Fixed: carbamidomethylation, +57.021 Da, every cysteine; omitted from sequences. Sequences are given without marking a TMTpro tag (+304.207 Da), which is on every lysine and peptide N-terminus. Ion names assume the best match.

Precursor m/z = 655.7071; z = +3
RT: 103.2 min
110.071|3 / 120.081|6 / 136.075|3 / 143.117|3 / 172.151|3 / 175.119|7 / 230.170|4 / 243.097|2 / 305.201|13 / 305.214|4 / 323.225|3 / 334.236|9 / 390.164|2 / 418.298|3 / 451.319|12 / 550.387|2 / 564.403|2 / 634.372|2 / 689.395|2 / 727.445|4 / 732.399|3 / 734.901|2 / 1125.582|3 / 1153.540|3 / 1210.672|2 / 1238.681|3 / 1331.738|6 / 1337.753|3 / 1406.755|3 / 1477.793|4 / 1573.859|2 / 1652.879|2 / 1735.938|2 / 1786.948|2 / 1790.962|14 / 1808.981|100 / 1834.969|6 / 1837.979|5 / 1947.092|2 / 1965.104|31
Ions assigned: -
First choice: unknown
Precursor neutral mass: 1964.099 Da

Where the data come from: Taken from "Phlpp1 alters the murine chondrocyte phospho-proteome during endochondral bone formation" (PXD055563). The specimen is from Mus musculus. The sample: material: chondrocytes; extract: total protein (unenriched); fraction: 09. The proteins underwent trypsin digestion. For these measurements the instrument was Orbitrap Fusion Lumos.